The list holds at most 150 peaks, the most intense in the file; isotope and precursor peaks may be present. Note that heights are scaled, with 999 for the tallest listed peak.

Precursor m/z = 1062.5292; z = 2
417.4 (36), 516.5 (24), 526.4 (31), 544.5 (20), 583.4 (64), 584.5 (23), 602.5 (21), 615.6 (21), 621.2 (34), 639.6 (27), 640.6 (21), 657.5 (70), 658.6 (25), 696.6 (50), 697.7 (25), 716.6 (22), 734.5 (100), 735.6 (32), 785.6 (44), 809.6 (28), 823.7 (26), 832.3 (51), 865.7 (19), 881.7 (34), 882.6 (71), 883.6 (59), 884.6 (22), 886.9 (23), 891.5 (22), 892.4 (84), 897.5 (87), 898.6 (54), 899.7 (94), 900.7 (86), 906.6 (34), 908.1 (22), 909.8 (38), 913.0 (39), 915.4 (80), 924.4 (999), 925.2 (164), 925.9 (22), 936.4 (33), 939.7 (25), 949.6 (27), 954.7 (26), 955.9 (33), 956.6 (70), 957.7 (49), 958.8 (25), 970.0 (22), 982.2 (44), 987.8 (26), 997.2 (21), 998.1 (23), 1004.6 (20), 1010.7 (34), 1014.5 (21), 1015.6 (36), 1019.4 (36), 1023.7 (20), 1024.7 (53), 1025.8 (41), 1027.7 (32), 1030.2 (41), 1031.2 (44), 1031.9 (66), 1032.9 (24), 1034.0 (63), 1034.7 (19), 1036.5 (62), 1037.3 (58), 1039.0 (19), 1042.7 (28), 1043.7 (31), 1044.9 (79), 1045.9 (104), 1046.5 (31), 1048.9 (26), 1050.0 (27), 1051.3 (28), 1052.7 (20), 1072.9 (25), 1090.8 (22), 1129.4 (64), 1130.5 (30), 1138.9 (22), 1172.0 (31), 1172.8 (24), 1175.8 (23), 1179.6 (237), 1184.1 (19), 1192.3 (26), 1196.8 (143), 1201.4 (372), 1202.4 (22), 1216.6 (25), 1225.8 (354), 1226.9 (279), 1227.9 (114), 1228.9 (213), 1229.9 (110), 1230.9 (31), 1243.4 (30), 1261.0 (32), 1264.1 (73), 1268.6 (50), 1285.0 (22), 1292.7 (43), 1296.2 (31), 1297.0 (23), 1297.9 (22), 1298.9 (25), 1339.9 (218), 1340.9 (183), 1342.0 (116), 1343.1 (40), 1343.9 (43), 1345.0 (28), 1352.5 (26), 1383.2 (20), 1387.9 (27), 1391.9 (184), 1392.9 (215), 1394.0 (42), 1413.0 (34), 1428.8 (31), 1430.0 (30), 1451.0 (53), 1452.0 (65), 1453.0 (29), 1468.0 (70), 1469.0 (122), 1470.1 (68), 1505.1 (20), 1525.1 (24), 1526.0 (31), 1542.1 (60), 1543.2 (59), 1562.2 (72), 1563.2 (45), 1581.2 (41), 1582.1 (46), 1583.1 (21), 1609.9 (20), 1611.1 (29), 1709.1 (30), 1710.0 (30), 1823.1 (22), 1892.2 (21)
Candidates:
1. TLEEAIQNPGDFLLSDFSK (99%)
Formula: C95H146N22O33; Precursor error: +0.7 ppm; Matched intensity: 22%; Bond coverage: 8 of 18; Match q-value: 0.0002; Observed mass: 2123.044 Da; Stretches of unproven order: T1-A5, P9-D11, S15-K19
Interpreted peaks: 516.5 a5 | 526.4 b5-H2O | 544.5 b5 | 583.4 y5 | 584.5 y5 M+1 | 639.6 b6-H2O | 657.5 b6 | 658.6 b6 M+1 | 696.6 y6 | 697.7 y6 M+1 | 734.5 y13²⁺ | 785.6 b7 | 809.6 y7 | 881.7 b8-H2O | 882.6 b8-NH3 | 899.7 b8 | 939.7 y8-NH3 | 956.6 y8 | 957.7 y8 M+1 | 1225.8 y11 | 1226.9 y11 M+1 | 1339.9 y12 | 1340.9 y12 M+1 | 1428.8 b13 | 1430.0 b13 M+1 | 1892.2 y17-H2O

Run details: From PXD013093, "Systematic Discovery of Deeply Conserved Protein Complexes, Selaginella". Sample: Selaginella moellendorffii. The sample: run type: fraction series; material: green tissue; extract: native protein extract, size exclusion chromatography; fraction: SEC fraction 06. Protein digestion was performed with trypsin. MS instrument: Orbitrap Fusion Lumos. Fragment tolerance: 0.5 m/z.